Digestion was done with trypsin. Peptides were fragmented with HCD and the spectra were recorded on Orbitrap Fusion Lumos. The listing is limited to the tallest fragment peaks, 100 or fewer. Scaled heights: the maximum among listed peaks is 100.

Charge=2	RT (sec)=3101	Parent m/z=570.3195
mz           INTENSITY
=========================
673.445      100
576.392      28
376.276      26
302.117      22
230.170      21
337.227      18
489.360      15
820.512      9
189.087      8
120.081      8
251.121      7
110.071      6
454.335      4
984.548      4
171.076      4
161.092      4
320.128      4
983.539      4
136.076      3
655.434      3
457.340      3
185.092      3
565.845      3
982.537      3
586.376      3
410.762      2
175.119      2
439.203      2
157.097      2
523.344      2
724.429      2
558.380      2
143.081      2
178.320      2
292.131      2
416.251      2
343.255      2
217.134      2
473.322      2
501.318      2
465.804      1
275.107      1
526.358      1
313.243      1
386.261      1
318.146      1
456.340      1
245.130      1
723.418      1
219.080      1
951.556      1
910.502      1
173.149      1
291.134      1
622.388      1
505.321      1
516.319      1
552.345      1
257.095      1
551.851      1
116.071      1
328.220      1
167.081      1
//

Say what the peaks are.
376.276,y1 +K[TMT6plex]
489.360,y2 +L
576.392,y3 +S
673.445,y4 +P
337.227,y4++
820.512,y5 +F
410.762,y5++
951.556,y6 +M
189.087,b2 +TS
320.128,b3 +M
558.380,y3-H2O
655.434,y4-H2O
328.220,y4-H2O++
171.076,b2-H2O
302.117,b3-H2O
161.092,a2
292.131,a3
157.097,int(PS-CO)
167.081,int(PS-H2O)
185.092,int(PS)
217.134,int(FP-CO)
219.080,int(SM)
245.130,int(FP)
120.081,imm. F
230.170,cleaved tag

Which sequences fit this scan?
TSMFPSLK[TMT6plex] - confident, 99%